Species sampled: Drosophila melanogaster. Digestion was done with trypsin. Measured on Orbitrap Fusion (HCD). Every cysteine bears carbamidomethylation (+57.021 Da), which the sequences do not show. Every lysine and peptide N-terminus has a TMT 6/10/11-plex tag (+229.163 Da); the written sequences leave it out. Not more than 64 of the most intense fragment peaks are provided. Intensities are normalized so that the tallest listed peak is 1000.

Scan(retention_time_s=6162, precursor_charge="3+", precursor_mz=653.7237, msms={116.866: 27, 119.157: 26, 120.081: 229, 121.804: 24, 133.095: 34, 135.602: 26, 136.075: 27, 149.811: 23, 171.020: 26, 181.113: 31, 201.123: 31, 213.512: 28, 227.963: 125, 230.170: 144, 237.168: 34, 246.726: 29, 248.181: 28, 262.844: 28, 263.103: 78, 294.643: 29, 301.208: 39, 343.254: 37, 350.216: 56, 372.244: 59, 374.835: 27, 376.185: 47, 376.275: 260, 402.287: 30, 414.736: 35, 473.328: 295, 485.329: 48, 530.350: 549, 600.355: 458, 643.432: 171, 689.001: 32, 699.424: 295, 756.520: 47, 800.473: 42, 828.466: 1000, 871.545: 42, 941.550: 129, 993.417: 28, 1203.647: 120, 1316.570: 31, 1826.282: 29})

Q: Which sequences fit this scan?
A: AAIDVEIFDLLGPK
Assignment confidence: 99%

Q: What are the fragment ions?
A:
imm F: 120.081
intact tag: 230.170
y2++: 237.168
internal FD: 263.103
b1: 301.208
b2: 372.244
internal IFD: 376.185
y1: 376.275
y2: 473.328
b3: 485.329
y3: 530.350
b4: 600.355
y4: 643.432
b5: 699.424
y5: 756.520
a6: 800.473
b6: 828.466
y6: 871.545
b7: 941.550
b9: 1203.647

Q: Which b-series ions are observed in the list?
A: b1, b2, b3, b4, b5, b6, b7 and b9.